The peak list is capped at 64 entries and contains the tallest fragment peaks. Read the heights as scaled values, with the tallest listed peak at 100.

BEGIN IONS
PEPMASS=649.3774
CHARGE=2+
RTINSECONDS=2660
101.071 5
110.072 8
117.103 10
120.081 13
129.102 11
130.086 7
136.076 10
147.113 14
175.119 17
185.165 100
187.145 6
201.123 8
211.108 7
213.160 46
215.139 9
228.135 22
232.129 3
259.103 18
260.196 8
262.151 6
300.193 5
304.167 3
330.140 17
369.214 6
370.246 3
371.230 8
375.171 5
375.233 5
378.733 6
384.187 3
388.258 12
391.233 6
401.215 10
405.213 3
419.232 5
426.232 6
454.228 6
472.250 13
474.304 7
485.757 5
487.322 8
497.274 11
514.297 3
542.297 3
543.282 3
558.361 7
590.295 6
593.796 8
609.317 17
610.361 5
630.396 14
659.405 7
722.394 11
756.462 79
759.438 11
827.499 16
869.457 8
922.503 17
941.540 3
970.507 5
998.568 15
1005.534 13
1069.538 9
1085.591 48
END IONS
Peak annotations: 101.071 immonium Q; 129.102 y1-H2O; 130.086 y1-NH3; 147.113 y1; 185.165 a2; 201.123 internal-LS; 213.160 b2; 228.135 internal-VQ; 259.103 internal-SGN; 260.196 y2; 300.193 b3; 330.140 internal-SGNA; 369.214 internal-PTAV; 370.246 y3-H2O; 371.230 y3-NH3; 378.733 y7^2; 384.187 internal-NAPT; 388.258 y3; 454.228 b5-NH3; 487.322 y4; 497.274 internal-PTAVQ; 514.297 a6; 542.297 b6; 558.361 y5; 659.405 y6; 722.394 b8-H2O; 756.462 y7; 827.499 y8; 941.540 y9; 998.568 y10; 1085.591 y11
Peptide: VLSGNAPTAVQLK (99%)
Mods: none; Cleavages seen: 11 of 12; Organism: Paracoccus denitrificans; Observed mass: 1296.740 Da

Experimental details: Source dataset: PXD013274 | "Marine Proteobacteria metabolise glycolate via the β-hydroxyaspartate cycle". Sample species: Paracoccus denitrificans PD1222. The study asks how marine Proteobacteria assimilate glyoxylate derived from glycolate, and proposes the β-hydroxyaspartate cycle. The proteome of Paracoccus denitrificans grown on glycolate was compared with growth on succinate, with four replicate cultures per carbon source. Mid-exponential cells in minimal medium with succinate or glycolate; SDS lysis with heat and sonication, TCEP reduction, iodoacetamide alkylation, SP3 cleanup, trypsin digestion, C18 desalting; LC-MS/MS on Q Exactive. Conditions of this sample: strain: PD1222; material: cells; time: mid-exponential phase; extract: SDS lysate, tryptic peptides (SP3). Proteins were proteolysed with trypsin. The instrument was Q Exactive.